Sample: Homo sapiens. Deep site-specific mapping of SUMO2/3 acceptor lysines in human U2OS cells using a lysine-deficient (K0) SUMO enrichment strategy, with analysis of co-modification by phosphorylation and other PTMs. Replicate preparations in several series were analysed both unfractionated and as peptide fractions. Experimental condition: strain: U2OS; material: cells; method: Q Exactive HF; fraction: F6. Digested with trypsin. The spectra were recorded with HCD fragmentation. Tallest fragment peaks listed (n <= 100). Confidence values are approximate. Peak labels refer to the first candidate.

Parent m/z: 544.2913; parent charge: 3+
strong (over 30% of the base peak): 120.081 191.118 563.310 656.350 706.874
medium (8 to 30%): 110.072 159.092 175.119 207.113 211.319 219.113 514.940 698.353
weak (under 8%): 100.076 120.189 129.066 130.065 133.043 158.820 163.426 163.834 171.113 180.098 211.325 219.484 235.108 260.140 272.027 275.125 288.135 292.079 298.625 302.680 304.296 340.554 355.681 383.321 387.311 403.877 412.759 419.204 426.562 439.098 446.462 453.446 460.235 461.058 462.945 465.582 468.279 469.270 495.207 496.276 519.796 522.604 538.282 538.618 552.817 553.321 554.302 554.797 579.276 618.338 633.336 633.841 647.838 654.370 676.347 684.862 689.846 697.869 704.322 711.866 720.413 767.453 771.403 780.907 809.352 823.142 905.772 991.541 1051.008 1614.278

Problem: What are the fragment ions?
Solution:
175.119	y1 +R
468.279	y3 +HR
469.270	y7²⁺
519.796	y8²⁺ +T
563.310	y9²⁺ +S
656.350	y10²⁺ +W
706.874	y11²⁺ +T
219.113	b2 +AF
554.302	y9-H2O²⁺
554.797	y9-NH3²⁺
647.838	y10-NH3²⁺
697.869	y11-H2O²⁺
771.403	y12-H2O²⁺
191.118	a2
538.282	parent-H2O³⁺
260.140	internal TW-CO
288.135	internal TW
110.072	imm(H)
120.081	imm(F)
159.092	imm(W)

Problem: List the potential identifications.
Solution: AFTWSTNLLEHRR 90%